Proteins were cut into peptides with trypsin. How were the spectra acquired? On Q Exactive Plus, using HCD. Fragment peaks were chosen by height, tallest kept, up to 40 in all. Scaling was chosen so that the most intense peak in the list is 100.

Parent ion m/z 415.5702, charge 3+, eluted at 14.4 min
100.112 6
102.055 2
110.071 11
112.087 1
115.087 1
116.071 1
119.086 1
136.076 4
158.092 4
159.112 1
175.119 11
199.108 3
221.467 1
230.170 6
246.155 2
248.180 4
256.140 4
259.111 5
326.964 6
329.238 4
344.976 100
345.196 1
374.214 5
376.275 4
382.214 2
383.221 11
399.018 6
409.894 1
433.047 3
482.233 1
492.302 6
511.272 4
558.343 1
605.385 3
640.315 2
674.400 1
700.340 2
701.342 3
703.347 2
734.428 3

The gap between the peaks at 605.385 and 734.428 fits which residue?
The observed gap, 129.043, agrees with the residue mass of glutamate (E), 129.043.

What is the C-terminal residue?
Residue: arginine (R).

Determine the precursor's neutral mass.
The expression (m/z − 1.00728) × 3 evaluates to 1243.689 Da.

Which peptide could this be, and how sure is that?
[TMT6plex]-VYIEHQAR (confident)

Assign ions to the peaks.
175.119: y1; 110.071: imm. H; 230.170: whole tag; 492.302: b2; 374.214: y3; 136.076: imm. Y; 256.140: y4++; 158.092: y1-NH3; 511.272: y4; 329.238: b1; 734.428: b4; 605.385: b3; 102.055: imm. E; 640.315: y5; 246.155: y2; 112.087: imm. R-NH3; 409.894: p-NH3+++

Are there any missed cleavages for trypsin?
None present.

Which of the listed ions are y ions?
y1, y2, y3, y4 and y5.

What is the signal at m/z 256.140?
The peak at m/z 256.140 comes from y4++, that is, the last 4 residues (HQAR), charge 2+.

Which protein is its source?
Formate dehydrogenase-N subunit alpha (fdnG, A0A6P1ZH23), residues 184 to 191.